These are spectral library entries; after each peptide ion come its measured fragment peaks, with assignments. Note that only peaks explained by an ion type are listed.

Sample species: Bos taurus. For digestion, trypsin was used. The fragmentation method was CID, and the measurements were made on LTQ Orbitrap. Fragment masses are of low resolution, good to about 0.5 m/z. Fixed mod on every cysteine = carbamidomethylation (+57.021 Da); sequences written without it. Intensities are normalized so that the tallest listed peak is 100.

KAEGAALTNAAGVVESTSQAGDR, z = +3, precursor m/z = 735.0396
290.14	100	y2
347.15	17	y3
418.42	40	y4
546.43	51	y5
633.38	52	y6
641.31	21	b7
692.03	57	b15^2+
821.65	26	y8
829.48	32	b18^2+ or y17-H2O^2+
856.68	11	b9
893.72	59	b19^2+
929.17	39	b20^2+ or y20-H2O^2+
957.53	32	b21^2+
1049.70	21	y10
1154.77	22	b13
Confidence: confident